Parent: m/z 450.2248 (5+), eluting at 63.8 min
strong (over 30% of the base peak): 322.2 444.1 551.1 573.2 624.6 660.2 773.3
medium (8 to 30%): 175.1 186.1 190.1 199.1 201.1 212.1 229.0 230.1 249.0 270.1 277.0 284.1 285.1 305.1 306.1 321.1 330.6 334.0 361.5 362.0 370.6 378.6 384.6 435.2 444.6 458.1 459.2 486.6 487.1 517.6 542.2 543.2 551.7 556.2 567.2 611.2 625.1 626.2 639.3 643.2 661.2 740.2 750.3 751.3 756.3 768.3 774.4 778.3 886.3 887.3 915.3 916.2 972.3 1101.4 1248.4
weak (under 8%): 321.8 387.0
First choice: FETDREHFADLLLSNHFR
Confidence: 0.99
Precursor error: +0.3 ppm
Matched intensity: 51%
Measured neutral mass: 2246.088 Da
Matched peaks: 175.1 y1; 230.1 y3++; 249.0 a2; 277.0 b2; 305.1 y2-NH3; 321.8 y5-H2O++; 322.2 y2; 330.6 y5++; 387.0 y6++; 444.1 y7++; 458.1 b7++; 459.2 y3; 556.2 y4-NH3; 567.2 b9++; 573.2 y4; 643.2 y5-NH3; 660.2 y5; 661.2 y5 13C; 750.3 a6; 756.3 y6-NH3; 773.3 y6; 774.4 y6 13C; 778.3 b6; 886.3 y7; 915.3 b7; 916.2 b7 13C

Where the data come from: Digest: trypsin. Precursors were fragmented using HCD. Fragment m/z values are accurate only to about 0.5.